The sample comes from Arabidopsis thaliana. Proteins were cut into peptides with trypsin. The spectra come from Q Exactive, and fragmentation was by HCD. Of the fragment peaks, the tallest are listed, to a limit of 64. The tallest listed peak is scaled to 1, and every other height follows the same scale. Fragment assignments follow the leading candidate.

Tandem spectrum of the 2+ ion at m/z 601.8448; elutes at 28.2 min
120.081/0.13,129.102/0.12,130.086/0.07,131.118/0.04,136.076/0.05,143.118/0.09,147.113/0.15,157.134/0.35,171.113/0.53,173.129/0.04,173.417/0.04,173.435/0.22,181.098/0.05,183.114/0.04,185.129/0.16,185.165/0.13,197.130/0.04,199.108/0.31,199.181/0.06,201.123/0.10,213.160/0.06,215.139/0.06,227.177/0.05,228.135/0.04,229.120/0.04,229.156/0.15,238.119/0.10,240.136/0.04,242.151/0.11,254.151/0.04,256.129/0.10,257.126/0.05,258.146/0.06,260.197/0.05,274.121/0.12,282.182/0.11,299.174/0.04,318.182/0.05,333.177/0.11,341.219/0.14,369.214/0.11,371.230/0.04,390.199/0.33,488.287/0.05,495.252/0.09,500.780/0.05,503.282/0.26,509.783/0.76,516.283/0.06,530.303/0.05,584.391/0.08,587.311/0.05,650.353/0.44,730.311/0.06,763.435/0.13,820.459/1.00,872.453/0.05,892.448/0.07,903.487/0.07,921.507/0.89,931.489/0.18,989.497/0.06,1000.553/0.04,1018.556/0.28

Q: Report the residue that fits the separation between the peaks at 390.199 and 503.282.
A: Subtraction gives 113.083, which matches the residue mass of leucine or isoleucine (L/I) (113.084).

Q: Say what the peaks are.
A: immonium F 120.081, y1-H2O 129.102, y1-NH3 130.086, internal-GL-CO 143.118, y1 147.113, a2 157.134, internal-GL 171.113, internal-PT-H2O 181.098, b2 185.129, internal-PT 199.108, internal-LGG 228.135, internal-PTG-H2O 238.119, internal-PTG 256.129, y2-H2O 258.146, b3 282.182, internal-GLF 318.182, y3 333.177, internal-PTGL 369.214, y4 390.199, y10-H2O 2+ 500.780, y5 503.282, y10 2+ 509.783, internal-PTGLF 516.283, y6 650.353, y7 763.435, y8 820.459, y9-H2O 903.487, y9 921.507, y10-H2O 1000.553, y10 1018.556

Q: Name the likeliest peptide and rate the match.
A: LAPTGLFLGGEK
How sure: 99%

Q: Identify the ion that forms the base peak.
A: The annotation at m/z 820.459 is y8, which stands for the last 8 residues (GLFLGGEK), charge 1+.

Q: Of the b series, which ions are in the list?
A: b2 and b3.